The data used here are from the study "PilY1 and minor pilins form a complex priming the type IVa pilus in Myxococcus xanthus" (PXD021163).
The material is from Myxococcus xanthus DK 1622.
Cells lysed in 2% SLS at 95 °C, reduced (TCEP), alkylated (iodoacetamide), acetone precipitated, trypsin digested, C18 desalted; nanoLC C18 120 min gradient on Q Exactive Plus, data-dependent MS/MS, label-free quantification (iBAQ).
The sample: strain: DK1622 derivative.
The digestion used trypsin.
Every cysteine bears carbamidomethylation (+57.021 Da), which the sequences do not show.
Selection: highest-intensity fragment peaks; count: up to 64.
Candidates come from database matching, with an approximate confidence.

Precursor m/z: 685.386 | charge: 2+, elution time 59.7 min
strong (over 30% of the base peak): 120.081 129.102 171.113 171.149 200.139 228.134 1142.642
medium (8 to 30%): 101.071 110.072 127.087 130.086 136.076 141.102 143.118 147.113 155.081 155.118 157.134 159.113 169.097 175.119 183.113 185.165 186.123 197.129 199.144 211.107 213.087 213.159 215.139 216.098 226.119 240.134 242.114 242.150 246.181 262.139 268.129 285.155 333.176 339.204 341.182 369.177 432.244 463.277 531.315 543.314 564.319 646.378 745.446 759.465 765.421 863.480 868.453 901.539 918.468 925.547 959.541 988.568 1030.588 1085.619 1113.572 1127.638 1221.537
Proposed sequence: NLGPSGVTLVVADK 0.99
Modified residues: none
Chemical formula: C60H104N16O20
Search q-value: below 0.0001
Source protein: Phosphoserine aminotransferase (serC, Q1D2L9)
Observed mass: 1368.757 Da
Order not shown by the fragments: N1-L2, G6-V7, T8-L9
Explained peaks: y1+ at 147.113; y2+ at 262.139; y3+ at 333.176; y4+ at 432.244; y5+ at 531.315; y7+ at 745.446; y9+ at 901.539; y10+ at 988.568; y11+ at 1085.619; y11++ at 543.314; y12+ at 1142.642; b2+ at 228.134; b3+ at 285.155; y1-H2O+ at 129.102; y1-NH3+ at 130.086; b2-NH3+ at 211.107; b3-NH3+ at 268.129; a2+ at 200.139; internal-GPS at 242.114; internal-PSGV at 341.182